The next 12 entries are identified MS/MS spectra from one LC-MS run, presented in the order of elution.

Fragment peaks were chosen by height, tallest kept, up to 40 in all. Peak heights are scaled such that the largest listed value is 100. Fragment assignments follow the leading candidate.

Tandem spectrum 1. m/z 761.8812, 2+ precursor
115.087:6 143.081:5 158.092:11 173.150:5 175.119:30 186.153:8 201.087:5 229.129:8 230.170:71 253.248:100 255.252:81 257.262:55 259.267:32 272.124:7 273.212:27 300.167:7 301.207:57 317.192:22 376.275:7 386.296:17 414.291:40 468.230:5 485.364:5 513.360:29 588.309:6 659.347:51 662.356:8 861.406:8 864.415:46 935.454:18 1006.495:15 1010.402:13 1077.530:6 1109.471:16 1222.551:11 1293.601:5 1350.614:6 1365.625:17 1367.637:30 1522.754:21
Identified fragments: 175.119 y(1) +R | 317.192 y(3) +AA | 588.309 y(6) +AAE | 659.347 y(7) +A | 861.406 y(9) +SD | 1010.402 y(10) +C[+45.9877] | 1109.471 y(11) +V | 1222.551 y(12) +I | 301.207 b(1) +[+229.1629]-A | 414.291 b(2) +I | 513.360 b(3) +V | 662.356 b(4) +C[+45.9877] | 864.415 b(6) +SD | 935.454 b(7) +A | 1006.495 b(8) +A | 1077.530 b(9) +A | 158.092 y(1)-NH3 | 229.129 y(2)-NH3 | 300.167 y(3)-NH3 | 273.212 a(1) | 386.296 a(2) | 485.364 a(3) | 1522.754 p | 115.087 int(AA-CO) | 143.081 int(AA) | 201.087 int(AE) | 272.124 int(AAE) | 230.170 cleaved tag
Possible sequences:
#1 [+229.1629]-AIVC[+45.9877]SDAAAEAAR (0.90)

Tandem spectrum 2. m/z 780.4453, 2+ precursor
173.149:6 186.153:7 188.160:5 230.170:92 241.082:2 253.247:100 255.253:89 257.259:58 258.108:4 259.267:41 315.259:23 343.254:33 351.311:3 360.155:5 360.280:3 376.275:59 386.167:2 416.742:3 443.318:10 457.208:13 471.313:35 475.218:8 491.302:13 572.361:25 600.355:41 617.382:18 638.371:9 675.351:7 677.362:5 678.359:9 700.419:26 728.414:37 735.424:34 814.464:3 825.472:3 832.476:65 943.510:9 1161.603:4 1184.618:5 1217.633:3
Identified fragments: 376.275 y(1) +K[TMT6plex] | 491.302 y(2) +D | 638.371 y(3) +F | 735.424 y(4) +P | 832.476 y(5) +P | 416.742 y(5) 2+ | 1217.633 y(8) +QEQ | 343.254 b(1) +[TMT6plex]-L | 471.313 b(2) +Q | 600.355 b(3) +E | 728.414 b(4) +Q | 825.472 b(5) +P | 1184.618 b(8) +PFD | 814.464 y(5)-H2O | 943.510 y(6)-NH3 | 315.259 a(1) | 443.318 a(2) | 572.361 a(3) | 700.419 a(4) | 258.108 int(QE) | 360.155 int(PFD) | 386.167 int(QEQ) | 457.208 int(PPFD) | 230.170 cleaved tag
Possible sequences:
#1 [TMT6plex]-LQEQPPFDK[TMT6plex] (0.99)
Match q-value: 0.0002

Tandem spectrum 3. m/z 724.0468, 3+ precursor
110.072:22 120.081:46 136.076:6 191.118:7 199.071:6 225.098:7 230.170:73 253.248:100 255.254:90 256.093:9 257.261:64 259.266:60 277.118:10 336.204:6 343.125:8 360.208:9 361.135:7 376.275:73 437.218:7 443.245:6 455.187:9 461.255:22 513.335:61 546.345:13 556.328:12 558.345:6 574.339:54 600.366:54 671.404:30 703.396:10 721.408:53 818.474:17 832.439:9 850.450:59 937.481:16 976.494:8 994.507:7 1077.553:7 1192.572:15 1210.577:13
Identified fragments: 376.275 y(1) +K[TMT6plex] | 513.335 y(2) +H | 600.366 y(3) +S | 671.404 y(4) +A | 336.204 y(4) 2+ | 818.474 y(5) +F | 110.072 imm. H | 120.081 imm. F | 230.170 cleaved tag
Possible sequences:
#1 [TMT6plex]-GTIFENGM[Oxidation]DAAFASHK[TMT6plex] (0.90)
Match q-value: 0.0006

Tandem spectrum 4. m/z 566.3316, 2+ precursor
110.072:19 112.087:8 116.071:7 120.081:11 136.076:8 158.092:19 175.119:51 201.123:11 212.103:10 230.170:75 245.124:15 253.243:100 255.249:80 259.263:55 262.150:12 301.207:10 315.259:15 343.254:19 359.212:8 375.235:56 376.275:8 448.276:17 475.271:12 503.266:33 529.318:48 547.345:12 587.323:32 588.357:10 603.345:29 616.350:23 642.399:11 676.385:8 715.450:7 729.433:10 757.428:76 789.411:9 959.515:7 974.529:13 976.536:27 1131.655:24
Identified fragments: 175.119 y(1) +R | 262.150 y(2) +S | 375.235 y(3) +L | 603.345 y(5) +LD | 789.411 y(7) +AD | 343.254 b(1) +[TMT6plex]-L | 529.318 b(3) +AD | 642.399 b(4) +L | 757.428 b(5) +D | 158.092 y(1)-NH3 | 245.124 y(2)-NH3 | 315.259 a(1) | 729.433 a(5) | 1131.655 p | 112.087 imm. R-NH3 | 230.170 cleaved tag
Possible sequences:
#1 [TMT6plex]-LADLDLSR (0.99)
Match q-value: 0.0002

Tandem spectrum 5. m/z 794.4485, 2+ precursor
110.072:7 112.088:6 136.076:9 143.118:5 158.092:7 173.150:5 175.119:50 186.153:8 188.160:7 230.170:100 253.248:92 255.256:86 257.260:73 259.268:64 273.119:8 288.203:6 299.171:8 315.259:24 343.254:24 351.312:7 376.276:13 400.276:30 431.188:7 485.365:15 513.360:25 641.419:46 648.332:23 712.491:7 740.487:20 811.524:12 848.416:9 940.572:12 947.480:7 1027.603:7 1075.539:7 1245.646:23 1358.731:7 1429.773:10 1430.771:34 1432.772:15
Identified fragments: 175.119 y(1) +R | 648.332 y(6) | 848.416 y(8) +AE | 947.480 y(9) +V | 1075.539 y(10) +Q | 1245.646 y(12) +GI | 343.254 b(1) +[TMT6plex]-L | 400.276 b(2) +G | 513.360 b(3) +I | 641.419 b(4) +Q | 740.487 b(5) +V | 811.524 b(6) +A | 940.572 b(7) +E | 1027.603 b(8) +S | 158.092 y(1)-NH3 | 273.119 y(2)-NH3 | 431.188 y(4)-NH3 | 315.259 a(1) | 485.365 a(3) | 712.491 a(5) | 299.171 int(GIQ) | 112.088 imm. R-NH3 | 230.170 cleaved tag
Possible sequences:
#1 [TMT6plex]-LGIQVAESIGTDR (0.99)
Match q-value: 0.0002

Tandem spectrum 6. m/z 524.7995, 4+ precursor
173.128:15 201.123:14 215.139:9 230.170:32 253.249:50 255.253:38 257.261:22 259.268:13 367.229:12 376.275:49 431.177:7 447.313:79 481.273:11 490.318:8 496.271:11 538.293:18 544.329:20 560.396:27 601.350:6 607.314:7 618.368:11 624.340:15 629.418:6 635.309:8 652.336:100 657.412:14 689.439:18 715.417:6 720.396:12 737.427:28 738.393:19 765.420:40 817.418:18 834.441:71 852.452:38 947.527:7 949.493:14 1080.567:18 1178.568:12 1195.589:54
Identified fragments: 376.275 y(1) +K[TMT6plex] | 447.313 y(2) +A | 560.396 y(3) +I | 689.439 y(4) +E | 367.229 b(1) +[TMT6plex]-H | 481.273 b(2) +N | 538.293 b(3) +G | 652.336 b(4) +N | 765.420 b(5) +I | 852.452 b(6) +S | 1080.567 b(8) +LD | 1195.589 b(9) +D | 635.309 b(4)-NH3 | 834.441 b(6)-H2O | 947.527 b(7)-H2O | 1178.568 b(9)-NH3 | 624.340 a(4) | 737.427 a(5) | 173.128 int(IS-CO) | 201.123 int(IS) | 431.177 int(SLDD) | 230.170 cleaved tag
Possible sequences:
#1 [TMT6plex]-HNGNISLDDVIEIAK[TMT6plex] (0.99)
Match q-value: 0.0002

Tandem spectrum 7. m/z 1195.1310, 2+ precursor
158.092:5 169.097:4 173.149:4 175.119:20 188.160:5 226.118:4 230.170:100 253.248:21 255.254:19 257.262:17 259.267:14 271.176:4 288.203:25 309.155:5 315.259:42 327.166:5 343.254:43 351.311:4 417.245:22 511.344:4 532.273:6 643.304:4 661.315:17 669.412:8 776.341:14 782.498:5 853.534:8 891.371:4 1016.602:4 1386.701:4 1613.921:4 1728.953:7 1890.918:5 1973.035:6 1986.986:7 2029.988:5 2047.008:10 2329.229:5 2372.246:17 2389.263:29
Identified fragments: 175.119 y(1) +R | 288.203 y(2) +L | 417.245 y(3) +E | 532.273 y(4) +D | 661.315 y(5) +E | 776.341 y(6) +D | 891.371 y(7) +D | 2047.008 y(18) | 343.254 b(1) +[TMT6plex]-L | 511.344 b(3) +PA | 669.412 b(5) +GT | 782.498 b(6) +I | 853.534 b(7) +A | 1016.602 b(8) +Y | 1613.921 b(13) | 1728.953 b(14) +D | 158.092 y(1)-NH3 | 271.176 y(2)-NH3 | 643.304 y(5)-H2O | 2029.988 y(18)-NH3 | 315.259 a(1) | 2389.263 p | 169.097 int(PA) | 226.118 int(PAG) | 327.166 int(PAGT) | 230.170 cleaved tag
Possible sequences:
#1 [TMT6plex]-LPAGTIAYLVNRDDEDELR (0.99)
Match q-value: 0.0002

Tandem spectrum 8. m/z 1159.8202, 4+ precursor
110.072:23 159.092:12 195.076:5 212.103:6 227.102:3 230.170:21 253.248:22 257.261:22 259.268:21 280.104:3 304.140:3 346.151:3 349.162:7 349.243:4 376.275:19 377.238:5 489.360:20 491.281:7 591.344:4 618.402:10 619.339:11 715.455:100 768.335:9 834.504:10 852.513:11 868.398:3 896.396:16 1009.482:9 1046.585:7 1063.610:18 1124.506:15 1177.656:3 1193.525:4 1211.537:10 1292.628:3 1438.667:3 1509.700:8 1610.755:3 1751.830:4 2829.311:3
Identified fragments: 376.275 y(1) +K[+229.1629] | 489.360 y(2) +L | 618.402 y(3) +E | 715.455 y(4) +P | 852.513 y(5) +H | 1063.610 y(7) +PN | 1177.656 y(8) +N | 377.238 b(1) +[+229.1629]-F | 491.281 b(2) +N | 619.339 b(3) +Q | 768.335 b(4) +C[+45.9877] | 896.396 b(5) +Q | 1009.482 b(6) +L | 1124.506 b(7) +D | 1211.537 b(8) +S | 1438.667 b(10) +IN | 1509.700 b(11) +A | 1751.830 b(13) +LE | 2829.311 b(23) | 834.504 y(5)-H2O | 1046.585 y(7)-NH3 | 1193.525 b(8)-H2O | 349.243 a(1) | 591.344 a(3) | 868.398 a(5) | 212.103 int(NP) | 227.102 int(EP) | 349.162 int(PNH) | 110.072 imm. H | 159.092 imm. W | 230.170 cleaved tag
Possible sequences:
#1 [+229.1629]-FNQC[+45.9877]QLDSINALEPDHRVESEAGLTETWNPNHPELK[+229.1629] (0.90)

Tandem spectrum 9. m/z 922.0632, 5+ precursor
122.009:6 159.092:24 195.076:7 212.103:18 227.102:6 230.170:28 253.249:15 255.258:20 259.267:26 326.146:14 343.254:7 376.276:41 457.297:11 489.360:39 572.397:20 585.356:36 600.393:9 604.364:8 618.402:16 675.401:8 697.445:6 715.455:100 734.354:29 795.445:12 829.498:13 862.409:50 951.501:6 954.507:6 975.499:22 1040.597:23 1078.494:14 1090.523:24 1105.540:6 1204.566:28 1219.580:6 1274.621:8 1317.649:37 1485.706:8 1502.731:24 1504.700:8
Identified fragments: 376.276 y(1) +K[+229.1629] | 489.360 y(2) +L | 618.402 y(3) +E | 715.455 y(4) +P | 829.498 y(5) +N | 1040.597 y(7) +PN | 343.254 b(1) +[+229.1629]-L | 457.297 b(2) +N | 585.356 b(3) +Q | 734.354 b(4) +C[+45.9877] | 862.409 b(5) +Q | 975.499 b(6) +L | 1090.523 b(7) +D | 1204.566 b(8) +N | 1317.649 b(9) +I | 1502.731 b(11) +NA | 600.393 y(3)-H2O | 697.445 y(4)-H2O | 1485.706 b(11)-NH3 | 1274.621 b(20)-NH3 2+ | 212.103 int(NP) | 227.102 int(EP) | 326.146 int(NPN) | 159.092 imm. W | 230.170 cleaved tag
Possible sequences:
#1 [+229.1629]-LNQC[+45.9877]QLDNINALEPDHRVESEAGLTETWNPNNPELK[+229.1629] (0.90)

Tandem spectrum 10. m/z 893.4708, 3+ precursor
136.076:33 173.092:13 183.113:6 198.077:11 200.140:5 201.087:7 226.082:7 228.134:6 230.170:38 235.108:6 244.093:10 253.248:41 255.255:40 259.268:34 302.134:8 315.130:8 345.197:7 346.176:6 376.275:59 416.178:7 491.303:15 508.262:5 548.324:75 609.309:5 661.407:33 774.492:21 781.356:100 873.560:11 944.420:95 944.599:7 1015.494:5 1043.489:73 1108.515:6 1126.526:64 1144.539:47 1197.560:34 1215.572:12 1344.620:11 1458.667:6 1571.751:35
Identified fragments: 376.275 y(1) +K[TMT6plex] | 491.303 y(2) +D | 548.324 y(3) +G | 661.407 y(4) +L | 774.492 y(5) +I | 873.560 y(6) +V | 944.599 y(7) +A | 345.197 b(1) +[TMT6plex]-D | 508.262 b(2) +Y | 609.309 b(3) +T | 781.356 b(5) +GD | 944.420 b(6) +Y | 1043.489 b(7) +V | 1144.539 b(8) +T | 1215.572 b(9) +A | 1344.620 b(10) +E | 1458.667 b(11) +N | 1571.751 b(12) +L | 1126.526 b(8)-H2O | 1197.560 b(9)-H2O | 1015.494 a(7) | 173.092 int(TA) | 200.140 int(NL-CO) | 201.087 int(AE) | 226.082 int(EN-H2O) | 228.134 int(NL) | 235.108 int(YA) | 244.093 int(EN) | 302.134 int(TAE) | 315.130 int(AEN) | 416.178 int(TAEN) | 136.076 imm. Y | 230.170 cleaved tag
Possible sequences:
#1 [TMT6plex]-DYTGDYVTAENLYAVILGDK[TMT6plex] (0.99)
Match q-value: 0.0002

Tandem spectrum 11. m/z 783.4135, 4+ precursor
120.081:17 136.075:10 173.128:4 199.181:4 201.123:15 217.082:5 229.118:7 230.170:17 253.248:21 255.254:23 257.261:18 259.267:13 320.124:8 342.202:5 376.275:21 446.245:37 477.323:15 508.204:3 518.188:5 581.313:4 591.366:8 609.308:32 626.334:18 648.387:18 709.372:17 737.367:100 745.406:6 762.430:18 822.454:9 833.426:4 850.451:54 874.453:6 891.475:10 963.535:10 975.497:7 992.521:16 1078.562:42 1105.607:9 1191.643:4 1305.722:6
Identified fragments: 376.275 y(1) +K[TMT6plex] | 477.323 y(2) +T | 591.366 y(3) +N | 648.387 y(4) +G | 762.430 y(5) +N | 891.475 y(6) +E | 992.521 y(7) +T | 1105.607 y(8) +L | 1305.722 y(10) +SL | 446.245 b(2) +[TMT6plex]-TD | 609.308 b(3) +Y | 737.367 b(4) +Q | 850.451 b(5) +L | 963.535 b(6) +I | 1078.562 b(7) +D | 1191.643 b(8) +I | 745.406 y(5)-NH3 | 874.453 y(6)-NH3 | 975.497 y(7)-NH3 | 833.426 b(5)-NH3 | 581.313 a(3) | 709.372 a(4) | 822.454 a(5) | 173.128 int(IS-CO) | 201.123 int(IS) | 217.082 int(SE) | 229.118 int(ID) | 320.124 int(DGF) | 342.202 int(LID) | 120.081 imm. F | 136.075 imm. Y | 230.170 cleaved tag
Possible sequences:
#1 [TMT6plex]-TDYQLIDISEDGFVSLLTENGNTK[TMT6plex] (0.99)
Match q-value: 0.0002

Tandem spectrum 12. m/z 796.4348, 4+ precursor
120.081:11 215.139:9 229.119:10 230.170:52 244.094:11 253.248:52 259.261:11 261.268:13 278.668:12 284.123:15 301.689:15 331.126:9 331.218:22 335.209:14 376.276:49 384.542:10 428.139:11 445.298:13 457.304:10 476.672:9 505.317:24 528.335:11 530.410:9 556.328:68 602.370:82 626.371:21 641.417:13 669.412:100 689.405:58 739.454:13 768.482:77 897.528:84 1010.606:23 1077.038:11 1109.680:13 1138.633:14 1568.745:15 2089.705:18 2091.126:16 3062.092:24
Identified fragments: 376.276 y(1) +K[TMT6plex] | 505.317 y(2) +E | 602.370 y(3) +P | 301.689 y(3) 2+ | 689.405 y(4) +S | 331.218 b(1) +[TMT6plex]-T | 556.328 b(3) +PQ | 669.412 b(4) +L | 768.482 b(5) +V | 897.528 b(6) +E | 1010.606 b(7) +L | 1109.680 b(8) +V | 528.335 a(3) | 641.417 a(4) | 229.119 int(VE) | 244.094 int(QD) | 331.126 int(DSQ) | 230.170 cleaved tag
Possible sequences:
#1 [TMT6plex]-TPQLVELVDDSQDIEELLNLSPEK[TMT6plex] (0.90)
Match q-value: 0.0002

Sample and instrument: The sample was taken from Lathyrus oleraceus subsp. oleraceus. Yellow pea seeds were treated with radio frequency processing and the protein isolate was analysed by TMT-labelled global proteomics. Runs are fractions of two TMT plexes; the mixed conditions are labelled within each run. Protein isolate from pea seeds, TMT labelling, fractionation into 8 fractions per plex, LC-MS/MS on Q Exactive. Experimental condition: material: seed protein isolate. Proteins were digested with trypsin. Measured on Q Exactive.